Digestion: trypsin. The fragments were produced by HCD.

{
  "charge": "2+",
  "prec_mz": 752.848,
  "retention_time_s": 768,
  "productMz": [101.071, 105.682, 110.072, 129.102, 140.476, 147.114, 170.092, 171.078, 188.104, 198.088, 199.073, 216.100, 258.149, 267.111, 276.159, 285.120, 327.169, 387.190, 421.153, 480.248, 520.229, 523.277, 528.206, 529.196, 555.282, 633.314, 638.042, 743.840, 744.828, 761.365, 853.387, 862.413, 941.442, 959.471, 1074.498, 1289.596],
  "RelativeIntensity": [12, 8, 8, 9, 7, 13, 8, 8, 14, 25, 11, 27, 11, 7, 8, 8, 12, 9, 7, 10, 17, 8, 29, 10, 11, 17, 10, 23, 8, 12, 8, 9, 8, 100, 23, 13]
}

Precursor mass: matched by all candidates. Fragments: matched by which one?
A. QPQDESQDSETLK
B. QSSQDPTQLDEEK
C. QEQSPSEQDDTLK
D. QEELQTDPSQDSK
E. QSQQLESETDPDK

Chosen: B (QSSQDPTQLDEEK). b and y ions matched: 1 for A, 10 for B, 1 for C, 1 for D and 3 for E.

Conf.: near certain
Matched peaks: 101.071 is a1 | 129.102 is y1-H2O | 147.114 is y1 | 188.104 is a2 | 198.088 is b2-H2O | 199.073 is b2-NH3 | 216.100 is b2 | 258.149 is y2-H2O | 276.159 is y2 | 285.120 is b3-H2O | 327.169 is internal PTQ | 387.190 is y3-H2O | 480.248 is y8++ | 520.229 is y4 | 528.206 is b5-H2O | 529.196 is b5-NH3 | 555.282 is internal PTQLD | 633.314 is y5 | 743.840 is parent-H2O++ | 761.365 is y6 | 862.413 is y7 | 959.471 is y8 | 1074.498 is y9 | 1289.596 is y11